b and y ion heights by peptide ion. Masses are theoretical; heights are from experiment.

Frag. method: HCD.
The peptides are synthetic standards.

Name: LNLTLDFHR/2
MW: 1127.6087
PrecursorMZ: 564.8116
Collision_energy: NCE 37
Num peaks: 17
175.119 41 y(1)
228.134 100 b(2)
287.640 1 y(4)++
312.178 11 y(2)
341.218 8 b(3)
344.182 3 y(5)++
394.706 3 y(6)++
442.266 1 b(4)
451.248 2 y(7)++
459.246 75 y(3)
508.270 1 y(8)++
574.273 42 y(4)
687.357 60 y(5)
788.405 85 y(6)
817.445 1 b(7)
901.489 46 y(7)
1015.532 14 y(8)

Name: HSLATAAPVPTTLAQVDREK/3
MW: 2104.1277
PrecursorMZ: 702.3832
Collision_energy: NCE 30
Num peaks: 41
147.113 6 y(1)
225.098 33 b(2)
276.155 2 y(2)
291.156 4 b(6)++
326.674 22 b(7)++
338.182 10 b(3)
375.201 19 b(8)++
409.219 11 b(4)
423.227 5 y(7)++
424.735 5 b(9)++
432.257 11 y(3)
473.261 4 b(10)++
479.769 5 y(8)++
510.267 5 b(5)
523.785 2 b(11)++
530.293 7 y(9)++
547.283 10 y(4)
580.817 4 y(10)++
581.304 21 b(6)
629.344 100 y(11)++
630.851 3 b(13)++
646.352 13 y(5)
652.341 82 b(7)
727.404 22 y(13)++
749.394 4 b(8)
762.923 8 y(14)++
774.410 19 y(6)
798.441 6 y(15)++
845.448 31 y(7)
848.462 52 b(9)
848.965 9 y(16)++
884.484 11 y(17)++
941.026 15 y(18)++
958.532 14 y(8)
984.542 9 y(19)++
1059.579 11 y(9)
1147.611 3 b(12)
1160.627 8 y(10)
1257.680 47 y(11)
1356.748 3 y(12)
1453.801 11 y(13)

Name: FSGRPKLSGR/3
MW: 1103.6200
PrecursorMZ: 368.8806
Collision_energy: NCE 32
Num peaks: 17
175.119 4 y(1)
216.632 1 y(4)++
224.619 1 b(4)++
232.140 1 y(2)
235.108 1 b(2)
280.679 1 y(5)++
319.172 6 y(3)
329.206 3 y(6)++
393.735 1 b(7)++
407.256 1 y(7)++
432.257 5 y(4)
435.767 21 y(8)++
448.230 1 b(4)
479.283 100 y(9)++
560.352 1 y(5)
657.404 14 y(6)
673.378 1 b(6)

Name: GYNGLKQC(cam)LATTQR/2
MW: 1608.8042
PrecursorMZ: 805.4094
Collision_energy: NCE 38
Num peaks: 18
175.119 36 y(1)
221.092 18 b(2)
303.178 6 y(2)
335.135 10 b(3)
392.156 31 b(4)
404.225 9 y(3)
505.273 20 y(4)
553.293 15 y(9)++
576.310 39 y(5)
689.394 25 y(6)
695.367 6 y(12)++
761.394 8 b(7)
849.425 78 y(7)
977.483 100 y(8)
1105.578 70 y(9)
1218.662 12 y(10)
1275.684 15 y(11)
1389.727 8 y(12)

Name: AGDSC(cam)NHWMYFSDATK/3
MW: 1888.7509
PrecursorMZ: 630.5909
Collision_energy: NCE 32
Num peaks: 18
129.066 100 b(2)
147.113 98 y(1)
244.093 50 b(3)
248.160 41 y(2)
319.198 58 y(3)
434.225 34 y(4)
521.257 80 y(5)
643.287 19 y(10)++
668.325 81 y(6)
700.309 17 y(11)++
742.257 14 b(7)
780.324 14 y(12)++
823.840 60 y(13)++
831.388 94 y(7)
881.353 39 y(14)++
909.864 81 y(15)++
962.429 41 y(8)
1148.508 43 y(9)

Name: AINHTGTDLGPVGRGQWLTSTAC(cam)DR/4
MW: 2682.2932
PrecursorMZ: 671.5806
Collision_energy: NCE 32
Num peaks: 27
175.119 16 y(1)
185.128 6 b(2)
311.634 3 y(5)++
355.150 3 y(6)++
405.674 3 y(7)++
436.230 6 b(4)
450.177 13 y(3)
490.743 2 b(10)++
521.214 25 y(4)
537.278 7 b(5)
539.270 3 b(11)++
568.614 2 y(15)+++
594.299 5 b(6)
622.261 27 y(5)
695.347 7 b(7)
709.293 42 y(6)
754.357 12 y(13)++
787.905 42 b(16)++
803.891 8 y(14)++
810.341 100 y(7)
852.418 41 y(15)++
880.928 53 y(16)++
880.945 53 b(17)++
923.458 16 b(9)
937.471 12 y(17)++
937.487 12 b(18)++
980.480 18 b(10)

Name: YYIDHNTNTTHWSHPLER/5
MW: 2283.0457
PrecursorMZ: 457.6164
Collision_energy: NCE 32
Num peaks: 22
175.119 39 y(1)
257.653 100 y(4)++
304.162 17 y(2)
326.182 6 y(5)++
327.134 7 b(2)
354.514 8 y(8)+++
417.246 44 y(3)
462.738 10 y(7)++
514.298 77 y(4)
531.267 36 y(8)++
577.277 12 y(14)+++
581.791 10 y(9)++
615.619 13 y(15)+++
632.315 8 y(10)++
651.357 13 y(5)
653.314 8 y(16)+++
689.337 37 y(11)++
738.389 36 y(6)
739.860 7 y(12)++
796.882 9 y(13)++
924.469 27 y(7)
1061.528 4 y(8)

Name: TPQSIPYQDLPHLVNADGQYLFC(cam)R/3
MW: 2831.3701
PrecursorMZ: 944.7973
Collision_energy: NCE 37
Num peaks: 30
175.119 16 y(1)
199.108 21 b(2)
327.166 12 b(3)
335.150 11 y(2)
414.198 45 b(4)
482.218 11 y(3)
527.282 8 b(5)
595.302 11 y(4)
624.335 2 b(6)
689.344 1 b(12)++
758.365 11 y(5)
796.886 10 y(13)++
845.412 18 y(14)++
886.424 5 y(6)
901.954 4 y(15)++
915.457 1 b(8)
943.445 100 y(7)
1030.484 3 b(9)
1058.472 18 y(8)
1105.028 2 y(18)++
1129.510 20 y(9)
1143.568 2 b(10)
1153.555 11 y(19)++
1243.552 48 y(10)
1342.621 48 y(11)
1455.705 31 y(12)
1592.764 11 y(13)
1689.817 48 y(14)
1802.901 4 y(15)
1917.928 3 y(16)

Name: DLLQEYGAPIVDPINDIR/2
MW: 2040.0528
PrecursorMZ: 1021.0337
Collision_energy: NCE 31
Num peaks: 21
175.119 6 y(1)
229.118 18 b(2)
288.203 30 y(2)
342.202 9 b(3)
403.230 1 y(3)
470.261 4 b(4)
517.273 3 y(4)
576.325 1 y(10)++
599.304 8 b(5)
727.410 100 y(6)
762.367 2 b(6)
819.388 2 b(7)
842.437 11 y(7)
890.425 4 b(8)
941.505 9 y(8)
1054.589 2 y(9)
1151.642 78 y(10)
1222.679 11 y(11)
1279.700 29 y(12)
1442.764 16 y(13)
1571.806 8 y(14)